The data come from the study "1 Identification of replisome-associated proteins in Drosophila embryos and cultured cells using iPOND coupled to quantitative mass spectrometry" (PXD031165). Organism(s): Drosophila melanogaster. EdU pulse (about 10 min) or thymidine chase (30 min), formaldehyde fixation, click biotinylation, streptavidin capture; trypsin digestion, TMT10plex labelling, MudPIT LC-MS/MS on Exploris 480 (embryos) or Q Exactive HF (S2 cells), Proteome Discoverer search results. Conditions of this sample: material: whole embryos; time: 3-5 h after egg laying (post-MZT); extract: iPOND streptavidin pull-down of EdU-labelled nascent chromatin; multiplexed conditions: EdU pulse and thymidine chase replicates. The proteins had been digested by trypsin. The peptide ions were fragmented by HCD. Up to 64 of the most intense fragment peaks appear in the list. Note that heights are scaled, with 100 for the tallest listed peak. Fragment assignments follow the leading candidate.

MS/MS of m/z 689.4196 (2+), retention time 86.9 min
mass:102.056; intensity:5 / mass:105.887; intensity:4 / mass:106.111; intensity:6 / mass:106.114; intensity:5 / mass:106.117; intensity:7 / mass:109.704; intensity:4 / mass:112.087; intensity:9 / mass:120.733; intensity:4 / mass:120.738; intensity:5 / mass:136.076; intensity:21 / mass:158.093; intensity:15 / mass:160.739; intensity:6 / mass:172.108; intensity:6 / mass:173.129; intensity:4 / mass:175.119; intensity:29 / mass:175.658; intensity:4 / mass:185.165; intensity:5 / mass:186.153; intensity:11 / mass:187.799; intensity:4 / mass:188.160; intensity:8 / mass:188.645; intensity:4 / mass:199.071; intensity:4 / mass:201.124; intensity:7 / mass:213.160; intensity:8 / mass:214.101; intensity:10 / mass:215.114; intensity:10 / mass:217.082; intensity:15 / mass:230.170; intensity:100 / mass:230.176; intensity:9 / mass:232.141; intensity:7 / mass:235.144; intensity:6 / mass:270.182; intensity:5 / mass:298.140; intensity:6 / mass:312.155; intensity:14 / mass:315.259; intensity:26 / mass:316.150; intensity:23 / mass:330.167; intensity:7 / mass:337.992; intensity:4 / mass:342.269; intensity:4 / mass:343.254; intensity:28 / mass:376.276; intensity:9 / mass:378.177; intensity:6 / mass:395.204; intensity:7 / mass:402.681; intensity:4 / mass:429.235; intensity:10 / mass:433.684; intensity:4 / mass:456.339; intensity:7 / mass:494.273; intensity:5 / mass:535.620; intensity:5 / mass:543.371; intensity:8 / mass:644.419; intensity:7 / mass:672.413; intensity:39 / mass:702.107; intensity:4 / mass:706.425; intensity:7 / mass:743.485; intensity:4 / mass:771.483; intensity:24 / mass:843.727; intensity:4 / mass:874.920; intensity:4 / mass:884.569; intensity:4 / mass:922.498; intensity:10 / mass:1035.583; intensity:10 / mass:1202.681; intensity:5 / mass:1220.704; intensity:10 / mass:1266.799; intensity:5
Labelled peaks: 102.056 is immonium E; 112.087 is immonium R-NH3; 136.076 is immonium Y; 158.093 is y1-NH3; 175.119 is y1; 215.114 is y2-NH3; 230.170 is whole tag; 232.141 is y2; 298.140 is SEV-H2O internal; 312.155 is ISE-H2O internal; 315.259 is a1; 316.150 is SEV internal; 330.167 is ISE internal; 343.254 is b1; 378.177 is y3-NH3; 395.204 is y3; 429.235 is ISEV internal; 456.339 is b2; 494.273 is y4; 543.371 is b3; 644.419 is a4; 672.413 is b4; 706.425 is y6; 743.485 is a5; 771.483 is b5; 884.569 is b6; 922.498 is y8; 1035.583 is y9
Putative IDs:
  (tmt)-IISEVLVYGR (near certain, 99%)
Modifications: a TMT 6/10/11-plex tag on the N-terminus | Chemical formula: C61[13C]4H109N14[15N]O17 | Theoretical neutral mass: 1376.8230 Da | Error: +1.2 ppm | Backbone bonds with an ion: 9 of 9 | Residues the ladder does not order: none